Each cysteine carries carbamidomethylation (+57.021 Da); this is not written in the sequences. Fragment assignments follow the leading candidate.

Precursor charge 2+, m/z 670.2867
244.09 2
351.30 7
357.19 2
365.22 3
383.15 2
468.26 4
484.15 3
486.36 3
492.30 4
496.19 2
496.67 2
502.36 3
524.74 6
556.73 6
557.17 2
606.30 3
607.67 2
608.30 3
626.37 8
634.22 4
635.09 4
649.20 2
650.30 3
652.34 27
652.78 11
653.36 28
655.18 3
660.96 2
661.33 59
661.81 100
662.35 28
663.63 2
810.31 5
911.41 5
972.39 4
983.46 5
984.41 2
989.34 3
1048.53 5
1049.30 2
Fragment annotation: y3 (351.30) | a4 (502.36) | y9(2+) (524.74) | y10(2+) (606.30) | y6 (650.30) | precursor-H2O(2+) (661.33) | y7 (810.31) | y8 (911.41) | b8-NH3 (972.39) | b8 (989.34) | y9 (1048.53)
Call: QYHTCPSDFGK
Chance of being right: 0.99
PTMs: only the fixed ones | Calculated monoisotopic mass: 1338.5663 Da | Precursor mass error: -5.5 ppm | Share of listed intensity explained: 28% | Protein: ShKT domain-containing protein (AB1Y20_022806, A0AB34JET2) | Residues the ladder does not order: P6-D8, F9-K11

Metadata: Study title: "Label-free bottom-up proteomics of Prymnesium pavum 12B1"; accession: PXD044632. Species sampled: Prymnesium parvum. Sample details: strain: 12B1; material: lyophilized cell pellet; extract: tryptic peptides (urea/SDS lysate). The proteins were cleaved with trypsin. Measured on Orbitrap Fusion (CID). Low-resolution MS/MS; allow 0.5 m/z on fragment masses.